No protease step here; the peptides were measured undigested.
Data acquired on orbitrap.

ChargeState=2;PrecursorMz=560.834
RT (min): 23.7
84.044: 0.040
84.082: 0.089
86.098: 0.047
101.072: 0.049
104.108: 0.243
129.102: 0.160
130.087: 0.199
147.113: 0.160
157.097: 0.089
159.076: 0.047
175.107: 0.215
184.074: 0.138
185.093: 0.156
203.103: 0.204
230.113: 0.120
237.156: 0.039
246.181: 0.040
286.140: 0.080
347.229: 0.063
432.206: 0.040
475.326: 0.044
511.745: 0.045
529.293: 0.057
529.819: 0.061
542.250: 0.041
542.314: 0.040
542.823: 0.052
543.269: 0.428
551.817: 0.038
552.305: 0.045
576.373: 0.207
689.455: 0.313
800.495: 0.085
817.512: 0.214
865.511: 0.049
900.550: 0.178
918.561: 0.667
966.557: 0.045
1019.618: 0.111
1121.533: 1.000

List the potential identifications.
TTTQITKTVK
Confidence: firm

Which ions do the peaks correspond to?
[(918.561, "y8"), (689.455, "y6"), (175.107, "a2"), (817.512, "y7"), (576.373, "y5"), (203.103, "b2"), (130.087, "y1-NH3"), (900.550, "y8-H2O"), (147.113, "y1"), (129.102, "y1-H2O"), (185.093, "b2-H2O"), (230.113, "internal-TQ"), (1019.618, "y9"), (84.082, "Imm-K-NH3"), (800.495, "y7-NH3"), (286.140, "b3-H2O"), (347.229, "y3"), (101.072, "Imm-Q"), (86.098, "Imm-L/I"), (475.326, "y4"), (432.206, "b4"), (84.044, "Imm-Q-NH3"), (246.181, "y2")]

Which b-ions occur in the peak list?
b2 and b4.

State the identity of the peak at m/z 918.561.
Assignment for m/z 918.561: y8, i.e. the last 8 residues (TQITKTVK), charge 1+.

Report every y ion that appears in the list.
y1, y2, y3, y4, y5, y6, y7, y8 and y9.

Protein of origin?
Protein 4.1 (EPB41, P11171), residues 799 to 808.